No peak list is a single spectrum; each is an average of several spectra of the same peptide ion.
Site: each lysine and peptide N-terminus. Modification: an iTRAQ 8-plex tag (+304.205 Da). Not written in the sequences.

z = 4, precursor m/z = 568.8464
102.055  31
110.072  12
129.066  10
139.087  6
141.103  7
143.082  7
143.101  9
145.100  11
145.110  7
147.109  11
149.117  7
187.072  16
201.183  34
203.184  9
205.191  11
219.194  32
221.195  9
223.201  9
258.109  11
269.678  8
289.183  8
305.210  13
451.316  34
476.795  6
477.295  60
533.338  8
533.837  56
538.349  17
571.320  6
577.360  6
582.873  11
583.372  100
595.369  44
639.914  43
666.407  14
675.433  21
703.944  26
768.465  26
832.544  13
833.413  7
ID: KTDLVIAGEAAGSK
P(correct): 0.99
Other candidates: nothing close
Modifications: only the fixed ones; Calculated monoisotopic mass: 2271.3566 Da; Matched intensity: 71%; Bond coverage: 11 of 13; Source protein: DNA ligase (ligA, P15042); Position in protein: 635-648; Taxon: Escherichia coli
Identified fragments: 583.372 = b5²⁺, 477.295 = b3²⁺, 533.837 = b4²⁺, 595.369 = y3, 639.914 = b6²⁺, 451.316 = y1, 102.055 = imm(E), 703.944 = b8²⁺, 768.465 = b9²⁺, 675.433 = b7²⁺, 538.349 = y2, 187.072 = GE internal, 666.407 = y4, 305.210 = tag ion, 258.109 = AGE internal, 129.066 = AG internal, 289.183 = y3-H2O²⁺, 269.678 = y2²⁺, 143.082 = AA internal, 577.360 = y3-H2O

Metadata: The sample is from Escherichia coli. The fragmentation method was HCD.